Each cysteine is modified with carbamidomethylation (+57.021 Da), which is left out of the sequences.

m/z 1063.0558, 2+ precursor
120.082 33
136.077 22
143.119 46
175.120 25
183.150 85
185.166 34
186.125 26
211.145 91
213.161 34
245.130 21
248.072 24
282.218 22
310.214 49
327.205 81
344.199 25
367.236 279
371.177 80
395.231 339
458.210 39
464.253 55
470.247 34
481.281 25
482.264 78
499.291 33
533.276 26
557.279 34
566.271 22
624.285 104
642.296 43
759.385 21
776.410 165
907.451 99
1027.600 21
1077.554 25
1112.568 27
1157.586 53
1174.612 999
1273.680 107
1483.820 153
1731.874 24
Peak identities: 136.08 [immonium Y], 175.12 [y1], 183.15 [internal-PI-CO], 185.17 [internal-IV-CO], 211.15 [internal-PI], 213.16 [internal-IV], 248.07 [internal-SC], 310.21 [internal-PIV], 367.24 [a4], 371.18 [internal-CPI], 395.23 [b4], 458.21 [internal-ISCP], 464.25 [b5-H2O], 470.25 [internal-CPIV], 482.26 [b5], 566.27 [y4], 624.29 [b6-H2O], 642.30 [b6], 759.39 [y6-NH3], 776.41 [y6], 907.45 [y7], 1077.55 [y9], 1157.59 [y10-NH3], 1174.61 [y10], 1273.68 [y11], 1483.82 [y13]
Assignment: (-17.03)-QIGISCPIVPGIMPINNYR
Posterior probability: 99%
PTMs: cyclisation to pyroglutamate on the N-terminus
Elemental formula: C95H153N25O26S2
Calculated monoisotopic mass: 2124.0860 Da
Precursor mass error: +5.2 ppm
Intensity explained: 87%
Cleavages seen: 10 of 18
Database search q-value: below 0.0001
Source protein: Methylenetetrahydrofolate reductase (NADH) 2 (MTHFR2, O80585)
Organism: Arabidopsis thaliana
Order not fixed by the main ion series: Q1-I4, P7-I8, G11-I12, P14-I15, N16-Y18

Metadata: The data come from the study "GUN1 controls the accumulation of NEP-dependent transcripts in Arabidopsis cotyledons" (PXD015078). Sample: Arabidopsis thaliana. Sample conditions: strain: Col-0; genotype: wild type; material: seedlings (cotyledons); treatment: lincomycin; time: 6 days after sowing; extract: soluble protein fraction. The protease used was trypsin. Instrument = Q Exactive.